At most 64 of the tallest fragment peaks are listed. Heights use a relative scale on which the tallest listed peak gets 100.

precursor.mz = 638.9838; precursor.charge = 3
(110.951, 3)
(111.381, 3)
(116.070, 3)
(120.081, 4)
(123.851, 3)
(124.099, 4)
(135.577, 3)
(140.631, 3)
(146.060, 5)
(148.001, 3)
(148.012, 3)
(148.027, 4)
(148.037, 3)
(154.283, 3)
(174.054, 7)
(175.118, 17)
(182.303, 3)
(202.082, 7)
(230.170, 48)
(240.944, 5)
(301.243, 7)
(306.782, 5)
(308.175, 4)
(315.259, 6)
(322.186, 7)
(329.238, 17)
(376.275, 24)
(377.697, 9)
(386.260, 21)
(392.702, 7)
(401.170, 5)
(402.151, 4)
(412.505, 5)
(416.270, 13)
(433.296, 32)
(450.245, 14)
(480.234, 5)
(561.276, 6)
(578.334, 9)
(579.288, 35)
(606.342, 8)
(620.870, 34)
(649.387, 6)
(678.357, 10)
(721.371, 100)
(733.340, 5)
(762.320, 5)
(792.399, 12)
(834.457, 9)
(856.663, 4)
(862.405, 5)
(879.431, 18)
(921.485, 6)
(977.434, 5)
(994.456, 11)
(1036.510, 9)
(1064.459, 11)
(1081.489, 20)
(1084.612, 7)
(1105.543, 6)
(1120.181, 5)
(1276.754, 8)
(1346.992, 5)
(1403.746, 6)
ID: (+229.16)-VSW(+3.99)DISDSNVEQFR
Estimated confidence: good, 90%
Runners-up: n/a
PTMs: a TMT 6/10/11-plex tag on the N-terminus and oxidation to kynurenine on W3
Formula: C80[13C]4H128N21[15N]O29
Mass error: -1.4 ppm
Backbone bonds with an ion: 13 of 13
Observed mass: 1913.930 Da
Stretches of unproven order: none
Ion assignments: 120.08 = immonium F | 175.12 = y1 | 202.08 = internal-SN | 230.17 = cleaved tag | 301.24 = a1 | 322.19 = y2 | 329.24 = b1 | 416.27 = b2 | 450.25 = y3 | 561.28 = y4-18 | 579.29 = y4 | 606.34 = b3 | 678.36 = y5 | 721.37 = b4 | 792.40 = y6 | 834.46 = b5 | 862.41 = y7-17 | 879.43 = y7 | 921.49 = b6 | 977.43 = y8-17 | 994.46 = y8 | 1036.51 = b7 | 1064.46 = y9-17 | 1081.49 = y9 | 1105.54 = b8-18

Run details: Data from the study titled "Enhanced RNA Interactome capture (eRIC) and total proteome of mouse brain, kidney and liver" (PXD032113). Taxonomy: Mus musculus. Ex vivo enhanced RNA interactome capture (eRIC) was used to define the RNA-bound proteomes of mouse brain, kidney and liver, comparing UV-crosslinked organ cryosections with non-crosslinked controls and with the total proteome input. The sample: strain: C57BL/6J; genotype: wild type. Proteolysis: trypsin. The instrument was Orbitrap Fusion Lumos.